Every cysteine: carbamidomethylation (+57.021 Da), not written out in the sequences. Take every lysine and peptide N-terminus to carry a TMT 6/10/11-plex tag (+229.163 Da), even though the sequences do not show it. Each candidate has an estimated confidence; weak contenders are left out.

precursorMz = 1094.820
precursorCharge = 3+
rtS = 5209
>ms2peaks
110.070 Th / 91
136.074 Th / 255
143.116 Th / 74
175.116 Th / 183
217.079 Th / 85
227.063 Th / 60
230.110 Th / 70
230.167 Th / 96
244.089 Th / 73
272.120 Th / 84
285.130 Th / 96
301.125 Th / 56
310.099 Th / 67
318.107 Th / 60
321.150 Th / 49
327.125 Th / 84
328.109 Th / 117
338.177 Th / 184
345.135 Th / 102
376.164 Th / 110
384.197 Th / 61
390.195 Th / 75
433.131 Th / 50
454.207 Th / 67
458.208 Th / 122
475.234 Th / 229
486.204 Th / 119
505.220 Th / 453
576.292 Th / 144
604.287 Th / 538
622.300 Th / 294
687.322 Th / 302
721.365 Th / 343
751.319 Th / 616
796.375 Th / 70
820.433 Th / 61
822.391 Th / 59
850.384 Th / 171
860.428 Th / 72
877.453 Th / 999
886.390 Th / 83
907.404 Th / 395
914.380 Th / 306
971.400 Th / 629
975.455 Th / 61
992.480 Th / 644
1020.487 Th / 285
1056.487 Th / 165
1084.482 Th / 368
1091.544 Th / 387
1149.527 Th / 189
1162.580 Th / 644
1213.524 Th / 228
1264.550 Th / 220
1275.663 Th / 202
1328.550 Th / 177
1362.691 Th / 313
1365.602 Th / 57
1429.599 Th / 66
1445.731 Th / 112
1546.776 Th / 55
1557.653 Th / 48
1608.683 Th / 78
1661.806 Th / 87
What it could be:
#1 CDVM(ox)YGIEDTQDTM(ox)SLAVDGVVFHYR: 99%
Modified residues: oxidation on M4 and oxidation on M14 | Theoretical neutral mass: 3281.4882 Da | Share of listed intensity explained: 93% | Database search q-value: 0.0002 | Protein match: Versican core protein (Vcan, Q62059) | Organism: Mus musculus
What each peak is: 110.070 = Imm-H; 136.074 = Imm-Y; 175.116 = y1+; 217.079 = internal DT; 230.110 = internal TQ; 230.167 = tag ion; 244.089 = internal QD; 272.120 = internal VDG; 285.130 = internal FH; 301.125 = internal HY; 321.150 = y2-NH3+; 327.125 = internal DTQ-H2O; 338.177 = y2+; 345.135 = internal DTQ; 384.197 = internal VFH; 390.195 = b1+; 458.208 = y3-NH3+; 475.234 = y3+; 505.220 = b2+; 576.292 = a3+; 604.287 = b3+; 622.300 = y4+; 687.322 = b4-CH4SO+; 721.365 = y5+; 751.319 = b4+; 820.433 = y6+; 850.384 = b5-CH4SO+; 860.428 = y7-NH3+; 877.453 = y7+; 886.390 = a5+; 907.404 = b6-CH4SO+; 914.380 = b5+; 971.400 = b6+; 975.455 = y8-NH3+; 992.480 = y8+; 1020.487 = b7-CH4SO+; 1056.487 = a7+; 1084.482 = b7+; 1091.544 = y9+; 1149.527 = b8-CH4SO+; 1162.580 = y10+; 1213.524 = b8+; 1264.550 = b9-CH4SO+; 1275.663 = y11+; 1328.550 = b9+; 1362.691 = y12+; 1365.602 = b10-CH4SO+; 1429.599 = b10+; 1445.731 = y13-CH4SO+; 1546.776 = y14-CH4SO+; 1557.653 = b11+; 1608.683 = b12-CH4SO+; 1661.806 = y15-CH4SO+

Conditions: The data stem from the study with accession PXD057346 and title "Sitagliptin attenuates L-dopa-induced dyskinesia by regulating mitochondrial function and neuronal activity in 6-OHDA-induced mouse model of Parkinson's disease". The sample was sourced from Mus musculus. Sample conditions: run type: fraction series; material: striatum; mixed conditions: vehicle + L-dopa and sitagliptin + L-dopa; fraction: fraction 09. Proteins were subjected to digestion with trypsin. Instrument and fragmentation method: Orbitrap Exploris 240, HCD.